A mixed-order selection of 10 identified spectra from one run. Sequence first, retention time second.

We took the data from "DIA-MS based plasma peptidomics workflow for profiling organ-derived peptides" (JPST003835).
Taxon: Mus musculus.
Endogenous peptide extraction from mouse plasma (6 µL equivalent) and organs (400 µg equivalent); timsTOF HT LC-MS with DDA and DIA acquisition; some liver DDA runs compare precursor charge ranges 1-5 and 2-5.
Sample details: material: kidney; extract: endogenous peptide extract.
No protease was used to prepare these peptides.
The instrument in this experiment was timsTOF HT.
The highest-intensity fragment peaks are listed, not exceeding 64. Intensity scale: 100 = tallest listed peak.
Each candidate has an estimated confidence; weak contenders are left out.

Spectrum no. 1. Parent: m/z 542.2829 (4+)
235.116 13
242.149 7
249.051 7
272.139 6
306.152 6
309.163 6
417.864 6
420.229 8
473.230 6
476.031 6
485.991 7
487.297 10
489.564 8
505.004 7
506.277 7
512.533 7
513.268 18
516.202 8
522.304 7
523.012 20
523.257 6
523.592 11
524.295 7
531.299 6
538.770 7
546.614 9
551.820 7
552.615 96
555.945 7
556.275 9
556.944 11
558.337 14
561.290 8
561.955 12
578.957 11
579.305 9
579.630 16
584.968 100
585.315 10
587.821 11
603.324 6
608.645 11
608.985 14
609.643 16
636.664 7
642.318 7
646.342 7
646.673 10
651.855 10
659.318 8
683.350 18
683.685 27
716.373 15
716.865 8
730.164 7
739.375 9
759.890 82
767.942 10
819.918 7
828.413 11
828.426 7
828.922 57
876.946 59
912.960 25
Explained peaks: y4 487.297, y5 558.337, y9^2 522.304, y10^2 587.821, y11^2 651.855, y12^2 716.373, y13^2 759.890, y14^2 828.413, y14^3 552.615, y15^2 876.946, y15^3 584.968, y16^3 608.645, y17^3 646.342, y10-17^2 579.305, y14-17^2 819.918, int. QL 242.149, y16^3+i 608.985, y17^3+i 646.673
First choice: TQLAPHSEQMRESLAQRLA, 99%
Recorded at 20.6 min

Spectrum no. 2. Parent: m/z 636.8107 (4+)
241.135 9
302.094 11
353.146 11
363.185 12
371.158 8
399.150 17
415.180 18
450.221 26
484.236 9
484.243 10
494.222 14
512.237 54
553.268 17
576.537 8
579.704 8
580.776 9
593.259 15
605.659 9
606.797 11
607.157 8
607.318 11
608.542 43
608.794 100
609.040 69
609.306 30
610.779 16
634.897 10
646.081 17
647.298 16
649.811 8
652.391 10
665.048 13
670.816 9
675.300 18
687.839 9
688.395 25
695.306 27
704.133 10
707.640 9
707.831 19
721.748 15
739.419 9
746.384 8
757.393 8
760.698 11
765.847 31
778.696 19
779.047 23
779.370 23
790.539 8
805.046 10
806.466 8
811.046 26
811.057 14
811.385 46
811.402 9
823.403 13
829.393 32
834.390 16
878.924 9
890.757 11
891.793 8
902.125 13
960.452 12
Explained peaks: y3 363.185, y4 450.221, y6 695.306, y7 823.403, y10^2 606.797, y12^2 707.831, y14^2 829.393, y14^3 553.268, y15^2 878.924, y16^2 960.452, y20^3 778.696, y21^3 811.046, y21^4 608.542, b5 512.237, b11^2 609.306, b5-18 494.222, b6-18 607.318, a5 484.243, int. PGDE 399.150, int. GDEL 415.180, int. PGDELY 675.300, y21^4+i 608.794, y21^4+2i 609.040, y21^3+i 811.385
First choice: LPGDELYVKDSDFLEKNMSTDK, 99%
Recorded at 30.7 min

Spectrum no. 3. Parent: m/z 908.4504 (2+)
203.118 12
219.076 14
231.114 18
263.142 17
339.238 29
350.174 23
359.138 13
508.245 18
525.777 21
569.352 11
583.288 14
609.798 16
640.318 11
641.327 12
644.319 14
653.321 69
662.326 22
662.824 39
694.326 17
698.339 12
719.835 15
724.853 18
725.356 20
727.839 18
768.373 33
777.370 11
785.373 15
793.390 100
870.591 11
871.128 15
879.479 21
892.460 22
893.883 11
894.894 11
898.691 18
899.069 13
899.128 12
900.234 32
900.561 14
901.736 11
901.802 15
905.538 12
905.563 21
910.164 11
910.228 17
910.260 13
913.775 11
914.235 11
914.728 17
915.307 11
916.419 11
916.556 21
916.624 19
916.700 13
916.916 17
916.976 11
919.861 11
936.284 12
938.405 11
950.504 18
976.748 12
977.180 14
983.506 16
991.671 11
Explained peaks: y2 263.142, y3 350.174, y5 508.245, y6 694.326, y13^2 793.390, b2 231.114, b5 569.352, b7 879.479, b11^2 698.339, b13^2 777.370, b12-18^2 724.853, b12-17^2 725.356, b13-18^2 768.373, a2 203.118, int. PLK 339.238
First choice: MVPLKYFENWSASMI, 99%
Recorded at 50.4 min

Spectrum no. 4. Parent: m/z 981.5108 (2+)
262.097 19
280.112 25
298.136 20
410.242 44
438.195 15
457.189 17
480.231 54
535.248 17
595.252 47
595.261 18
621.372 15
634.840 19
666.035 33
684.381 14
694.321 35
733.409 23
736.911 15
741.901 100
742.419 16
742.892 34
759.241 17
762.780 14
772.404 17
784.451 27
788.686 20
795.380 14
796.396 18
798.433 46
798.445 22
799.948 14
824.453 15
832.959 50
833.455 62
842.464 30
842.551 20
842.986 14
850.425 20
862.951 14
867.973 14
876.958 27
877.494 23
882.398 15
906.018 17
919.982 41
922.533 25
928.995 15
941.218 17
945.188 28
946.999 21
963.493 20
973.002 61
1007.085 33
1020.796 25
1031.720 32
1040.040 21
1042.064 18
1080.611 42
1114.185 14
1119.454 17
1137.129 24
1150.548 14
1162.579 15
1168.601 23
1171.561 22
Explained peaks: y3 280.112, y5 480.231, y6 595.261, y7 694.321, y8 795.380, y9 882.398, b4 410.242, b9 922.533, b11 1080.611, b13^2 634.840, b14^2 684.381, b15^2 741.901, b16^2 798.445, b19^2 928.995, b17-18^2 832.959, b17-17^2 833.455, b18-17^2 876.958, b19-18^2 919.982, p-17^2 973.002
First choice: APLQVSRGLSASTVDLSSSS, 99%
Recorded at 28.0 min

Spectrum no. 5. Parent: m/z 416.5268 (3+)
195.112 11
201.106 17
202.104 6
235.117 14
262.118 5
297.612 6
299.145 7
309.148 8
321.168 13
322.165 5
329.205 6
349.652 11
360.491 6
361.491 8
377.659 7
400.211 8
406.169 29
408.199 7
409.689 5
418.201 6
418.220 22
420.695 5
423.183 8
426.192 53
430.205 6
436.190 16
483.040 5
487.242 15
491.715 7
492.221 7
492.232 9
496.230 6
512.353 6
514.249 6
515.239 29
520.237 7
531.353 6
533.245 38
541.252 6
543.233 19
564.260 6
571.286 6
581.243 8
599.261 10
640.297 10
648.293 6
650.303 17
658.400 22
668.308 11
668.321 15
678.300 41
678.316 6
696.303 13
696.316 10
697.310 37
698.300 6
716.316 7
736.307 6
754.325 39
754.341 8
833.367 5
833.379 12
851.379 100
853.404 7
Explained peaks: y3 406.169, y4 543.233, y6 697.310, y7 754.325, y7^2 377.659, y8 851.379, y8^2 426.192, y9^2 491.715, y7-18 736.307, y8-18 833.367, b6-18 533.245, y9^2+i 492.221
First choice: APPMPGGPHSYH, 99%
Recorded at 10.7 min

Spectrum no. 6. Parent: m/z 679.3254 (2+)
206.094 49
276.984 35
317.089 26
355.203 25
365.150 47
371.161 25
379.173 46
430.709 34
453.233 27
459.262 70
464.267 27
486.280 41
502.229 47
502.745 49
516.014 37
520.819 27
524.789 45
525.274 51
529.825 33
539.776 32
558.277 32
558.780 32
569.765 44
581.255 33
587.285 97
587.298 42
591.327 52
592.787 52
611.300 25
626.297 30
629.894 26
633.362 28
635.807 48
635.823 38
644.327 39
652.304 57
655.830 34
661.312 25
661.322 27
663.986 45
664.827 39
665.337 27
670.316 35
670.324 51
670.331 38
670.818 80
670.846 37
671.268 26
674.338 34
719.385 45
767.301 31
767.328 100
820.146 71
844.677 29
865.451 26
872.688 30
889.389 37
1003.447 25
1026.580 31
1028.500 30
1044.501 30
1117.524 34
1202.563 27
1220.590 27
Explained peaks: y4 371.161, y7 767.328, y9 1003.447, y9^2 502.229, y10^2 558.780, y11^2 587.285, y12^2 635.807, b4 355.203, b6 591.327, b7 719.385, b10 1044.501, b11^2 558.277, b12 1202.563, b12-18^2 592.787, p-18^2 670.324, p-17^2 670.818
First choice: SPGLHVQHMGASH, 99%
Recorded at 8.7 min

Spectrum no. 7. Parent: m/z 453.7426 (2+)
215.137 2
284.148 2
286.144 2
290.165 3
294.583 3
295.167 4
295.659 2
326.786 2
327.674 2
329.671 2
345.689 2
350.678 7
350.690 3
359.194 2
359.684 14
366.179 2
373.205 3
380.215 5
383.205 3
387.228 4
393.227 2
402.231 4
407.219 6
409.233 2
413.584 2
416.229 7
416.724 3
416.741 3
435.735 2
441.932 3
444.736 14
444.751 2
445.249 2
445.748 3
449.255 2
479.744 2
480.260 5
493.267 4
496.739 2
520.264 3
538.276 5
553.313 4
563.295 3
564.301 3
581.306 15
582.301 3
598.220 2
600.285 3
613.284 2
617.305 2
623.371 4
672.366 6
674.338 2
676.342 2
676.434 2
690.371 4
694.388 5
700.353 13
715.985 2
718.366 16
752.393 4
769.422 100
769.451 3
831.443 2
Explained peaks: y4 387.228, y6 672.366, y7 769.422, b4 520.264, b5 617.305, b6 718.366, b6^2 359.684, b7 831.443, b7^2 416.229, y7-17 752.393, b3-18 373.205, b5-17 600.285, b6-18 700.353, b6-18^2 350.678, b7-18^2 407.219, a6 690.371, p-18^2 444.736, int. PRE 383.205, int. PREP 480.260, int. PREPT 581.306, int. PREPTL 694.388
First choice: HPREPTLG, 99%
Recorded at 7.2 min

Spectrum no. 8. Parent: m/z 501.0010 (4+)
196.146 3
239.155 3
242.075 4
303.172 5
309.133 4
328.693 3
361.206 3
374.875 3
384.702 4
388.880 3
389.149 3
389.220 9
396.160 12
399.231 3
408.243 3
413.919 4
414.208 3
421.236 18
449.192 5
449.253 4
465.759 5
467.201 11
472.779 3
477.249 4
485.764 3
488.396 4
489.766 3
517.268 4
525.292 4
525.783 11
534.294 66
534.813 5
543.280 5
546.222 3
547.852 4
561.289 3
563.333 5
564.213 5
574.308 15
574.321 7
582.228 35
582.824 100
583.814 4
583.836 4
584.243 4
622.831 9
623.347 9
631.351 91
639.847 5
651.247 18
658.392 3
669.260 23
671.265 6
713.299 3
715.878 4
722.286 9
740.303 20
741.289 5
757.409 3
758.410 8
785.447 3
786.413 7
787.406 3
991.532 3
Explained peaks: y4 563.333, y6 757.409, y8^2 485.764, y9^2 534.294, y10^2 582.824, y10^3 388.880, y11^2 631.351, y11^3 421.236, b3 309.133, b4 396.160, b5 467.201, b6 582.228, b7 669.260, b8 740.303, y8-17^2 477.249, y9-17^2 525.783, y10-17^2 574.308, y11-17^2 622.831, b5-18 449.192, b6-18 564.213, b7-18 651.247, b8-18 722.286, int. QLF 389.220
First choice: HGNSADSAPPPGRHGQLFR, 99%
Recorded at 8.6 min

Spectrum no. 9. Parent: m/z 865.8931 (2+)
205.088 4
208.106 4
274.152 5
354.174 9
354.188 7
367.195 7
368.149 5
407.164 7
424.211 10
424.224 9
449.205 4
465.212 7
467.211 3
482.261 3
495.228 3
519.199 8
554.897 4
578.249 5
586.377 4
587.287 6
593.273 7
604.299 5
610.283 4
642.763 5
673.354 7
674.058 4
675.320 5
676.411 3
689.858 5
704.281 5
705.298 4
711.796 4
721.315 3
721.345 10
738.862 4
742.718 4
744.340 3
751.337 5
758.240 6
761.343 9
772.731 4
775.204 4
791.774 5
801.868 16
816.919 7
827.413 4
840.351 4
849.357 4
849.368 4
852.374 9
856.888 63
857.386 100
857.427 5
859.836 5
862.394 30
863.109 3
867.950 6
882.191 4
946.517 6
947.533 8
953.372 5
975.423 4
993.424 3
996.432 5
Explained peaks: y3 367.195, y4 424.224, y5 587.287, y7 761.343, y8 862.394, y9 993.424, y14^2 801.868, b3 354.174, b5 610.283, y9-18 975.423, y13-18^2 744.340, b2-18 208.106, b4-17 465.212, b5-17 593.273, b6-17 721.315, b7-17 852.374, p-18^2 856.888, p-17^2 857.386
First choice: QPQQQQMTSSYGGYK, 99%
Recorded at 10.9 min

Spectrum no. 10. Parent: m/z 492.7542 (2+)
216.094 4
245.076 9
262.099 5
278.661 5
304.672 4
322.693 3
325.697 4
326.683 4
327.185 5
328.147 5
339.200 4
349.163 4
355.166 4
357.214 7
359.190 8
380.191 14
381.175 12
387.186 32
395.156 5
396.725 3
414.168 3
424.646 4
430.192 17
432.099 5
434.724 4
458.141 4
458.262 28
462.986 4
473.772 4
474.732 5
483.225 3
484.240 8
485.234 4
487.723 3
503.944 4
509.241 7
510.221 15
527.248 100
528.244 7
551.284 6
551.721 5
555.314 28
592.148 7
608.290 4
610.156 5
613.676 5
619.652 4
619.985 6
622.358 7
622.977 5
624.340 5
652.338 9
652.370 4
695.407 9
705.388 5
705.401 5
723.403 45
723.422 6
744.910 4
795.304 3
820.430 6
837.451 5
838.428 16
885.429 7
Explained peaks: y2 262.099, y4 430.192, y5 527.248, y8 885.429, b3 357.214, b4 458.262, b5 555.314, b6 652.370, b6^2 326.683, b7 723.403, b8 837.451, y2-17 245.076, y5-18 509.241, y5-17 510.221, b3-18 339.200, b7-18 705.388, b8-17 820.430, a7 695.407, p-17^2 484.240, int. KET 359.190, int. PPAN 380.191
First choice: VKETPPANE, 99%
Recorded at 6.0 min